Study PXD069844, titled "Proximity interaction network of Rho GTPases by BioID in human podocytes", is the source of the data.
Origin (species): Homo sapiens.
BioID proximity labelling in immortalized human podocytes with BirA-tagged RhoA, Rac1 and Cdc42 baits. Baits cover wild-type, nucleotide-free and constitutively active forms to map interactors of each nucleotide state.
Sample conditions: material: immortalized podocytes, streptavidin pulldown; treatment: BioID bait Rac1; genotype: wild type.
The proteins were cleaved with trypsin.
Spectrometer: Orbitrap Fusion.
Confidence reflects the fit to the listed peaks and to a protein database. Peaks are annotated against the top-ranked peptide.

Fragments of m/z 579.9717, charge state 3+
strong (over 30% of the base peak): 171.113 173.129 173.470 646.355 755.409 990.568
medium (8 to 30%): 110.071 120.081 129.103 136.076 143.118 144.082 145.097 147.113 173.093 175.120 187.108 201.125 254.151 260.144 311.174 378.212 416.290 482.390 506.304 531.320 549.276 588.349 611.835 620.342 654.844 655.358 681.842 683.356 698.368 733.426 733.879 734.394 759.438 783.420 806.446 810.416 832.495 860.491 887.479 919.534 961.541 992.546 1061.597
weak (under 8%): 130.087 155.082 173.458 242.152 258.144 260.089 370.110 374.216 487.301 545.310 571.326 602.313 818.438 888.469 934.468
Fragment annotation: 147.113 y1 +K, 416.290 y4 +LGV, 531.320 y5 +D, 806.446 y7 +FQ, 992.546 y8 +K[Carboxymethyl], 654.844 y11^2 +STQ, 698.368 y12^2 +S, 733.879 y13^2 +A, 783.420 y14^2 +V, 173.093 b2 +AT, 129.103 y1-H2O, 130.087 y1-NH3, 602.313 y10-H2O^2, 155.082 b2-H2O, 254.151 b3-H2O, 145.097 a2, 258.144 int. VAS, 120.081 imm(F)
Rank 1: ATVASSTQK[Carboxymethyl]FQDLGVK 75% or something unlisted 25%
Precursor neutral mass: 1736.893 Da